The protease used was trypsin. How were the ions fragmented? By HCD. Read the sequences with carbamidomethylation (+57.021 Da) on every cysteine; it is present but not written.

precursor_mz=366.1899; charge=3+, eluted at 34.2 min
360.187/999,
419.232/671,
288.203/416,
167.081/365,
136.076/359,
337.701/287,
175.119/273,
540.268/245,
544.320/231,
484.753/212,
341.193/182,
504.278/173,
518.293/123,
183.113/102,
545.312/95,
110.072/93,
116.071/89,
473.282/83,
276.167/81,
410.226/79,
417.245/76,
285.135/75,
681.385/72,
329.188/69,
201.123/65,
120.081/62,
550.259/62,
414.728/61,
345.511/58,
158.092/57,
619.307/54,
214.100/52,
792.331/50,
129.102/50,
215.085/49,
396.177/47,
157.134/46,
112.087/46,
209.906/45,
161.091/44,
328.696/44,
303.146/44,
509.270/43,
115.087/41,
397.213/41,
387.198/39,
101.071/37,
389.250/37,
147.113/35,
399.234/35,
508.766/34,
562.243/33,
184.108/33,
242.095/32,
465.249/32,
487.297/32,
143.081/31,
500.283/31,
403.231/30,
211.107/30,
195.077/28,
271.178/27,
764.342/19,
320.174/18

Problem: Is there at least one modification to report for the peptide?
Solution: No, none.

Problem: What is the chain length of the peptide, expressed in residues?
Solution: 8 amino acid residues.

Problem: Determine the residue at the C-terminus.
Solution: Residue: arginine (R).

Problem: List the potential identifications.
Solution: QMYRTEIR
Posterior probability: 99%

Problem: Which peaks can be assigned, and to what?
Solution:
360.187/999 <parent-H2O^3+>,
419.232/671 <y6^2+>,
288.203/416 <y2>,
167.081/365 <none>,
136.076/359 <immonium Y>,
337.701/287 <y5^2+>,
175.119/273 <y1>,
540.268/245 <none>,
544.320/231 <none>,
484.753/212 <y7^2+>,
341.193/182 <none>,
504.278/173 <none>,
518.293/123 <y4>,
183.113/102 <none>,
545.312/95 <none>,
110.072/93 <none>,
116.071/89 <none>,
473.282/83 <none>,
276.167/81 <none>,
410.226/79 <y6-H2O^2+>,
417.245/76 <y3>,
285.135/75 <none>,
681.385/72 <none>,
329.188/69 <y5-NH3^2+>,
201.123/65 <none>,
120.081/62 <none>,
550.259/62 <int YRTE>,
414.728/61 <none>,
345.511/58 <none>,
158.092/57 <y1-NH3>,
619.307/54 <none>,
214.100/52 <none>,
792.331/50 <b6-NH3>,
129.102/50 <none>,
215.085/49 <none>,
396.177/47 <b6-H2O^2+>,
157.134/46 <none>,
112.087/46 <immonium R-NH3>,
209.906/45 <none>,
161.091/44 <none>,
328.696/44 <y5-H2O^2+>,
303.146/44 <none>,
509.270/43 <none>,
115.087/41 <none>,
397.213/41 <none>,
387.198/39 <int RTE>,
101.071/37 <a1>,
389.250/37 <none>,
147.113/35 <none>,
399.234/35 <y3-H2O>,
508.766/34 <none>,
562.243/33 <b4-NH3>,
184.108/33 <none>,
242.095/32 <b2-H2O>,
465.249/32 <none>,
487.297/32 <none>,
143.081/31 <none>,
500.283/31 <y4-H2O>,
403.231/30 <none>,
211.107/30 <none>,
195.077/28 <none>,
271.178/27 <y2-NH3>,
764.342/19 <none>,
320.174/18 <int YR>

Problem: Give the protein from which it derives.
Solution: Large ribosomal subunit protein uL30 (RPL7, P18124), residues 63 to 70.

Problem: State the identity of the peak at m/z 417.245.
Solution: m/z 417.245: y3, the last 3 residues (EIR), charge 1+.

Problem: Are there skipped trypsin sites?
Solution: Number missed: 1, directly after R4.

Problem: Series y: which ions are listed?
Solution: y1, y2, y3, y4, y5, y6 and y7.